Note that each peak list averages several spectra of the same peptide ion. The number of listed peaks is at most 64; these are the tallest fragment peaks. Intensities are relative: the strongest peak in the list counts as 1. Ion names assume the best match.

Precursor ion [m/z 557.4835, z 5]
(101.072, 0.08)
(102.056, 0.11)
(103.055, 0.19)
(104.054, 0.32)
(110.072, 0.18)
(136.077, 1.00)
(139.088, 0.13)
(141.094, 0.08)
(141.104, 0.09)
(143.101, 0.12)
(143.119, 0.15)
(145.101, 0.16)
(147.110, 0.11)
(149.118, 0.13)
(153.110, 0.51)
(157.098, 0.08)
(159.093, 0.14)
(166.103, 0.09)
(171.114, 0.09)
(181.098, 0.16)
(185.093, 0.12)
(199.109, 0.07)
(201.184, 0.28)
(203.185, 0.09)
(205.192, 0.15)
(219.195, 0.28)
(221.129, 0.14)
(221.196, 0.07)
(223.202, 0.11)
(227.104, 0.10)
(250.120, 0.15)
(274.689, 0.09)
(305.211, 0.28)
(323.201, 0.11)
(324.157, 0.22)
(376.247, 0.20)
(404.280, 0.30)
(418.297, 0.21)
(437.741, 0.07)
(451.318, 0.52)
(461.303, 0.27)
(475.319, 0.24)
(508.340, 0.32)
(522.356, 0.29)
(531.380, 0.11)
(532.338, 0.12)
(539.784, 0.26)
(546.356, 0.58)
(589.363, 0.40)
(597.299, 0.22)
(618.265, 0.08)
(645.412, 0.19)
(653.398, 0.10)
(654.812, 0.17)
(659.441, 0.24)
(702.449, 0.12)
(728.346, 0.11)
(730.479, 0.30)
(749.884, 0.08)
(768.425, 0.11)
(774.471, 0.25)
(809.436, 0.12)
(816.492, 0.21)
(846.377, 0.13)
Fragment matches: 451.318 y1+, 508.340 y2+, 323.201 y3++, 437.741 y5++, 539.784 y7++, 597.299 y8++, 654.812 y9++, 728.346 y10++, 404.280 b1+, 461.303 b2+, 532.338 b3+, 589.363 b4+, 702.449 b5+, 816.492 b6+, 110.072 imm. H, 136.077 imm. Y, 305.211 cleaved tag
Best hit: [+304.2054]-VGAGINYTTFFDN[+0.9840]GFNDHGK[+304.2054]
Confidence in the match: secure
PTMs: an iTRAQ 8-plex tag on the N-terminus, deamidation on N13 and an iTRAQ 8-plex tag on K20
Calculated mass: 2782.3812 Da
Intensity explained: 37%
Cleavages seen: 14 of 19
Organism: Escherichia coli
Residues the ladder does not order: Y7-F10, G14-F15, N16-D17

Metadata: The sample was sourced from Escherichia coli. Peptides were fragmented with HCD.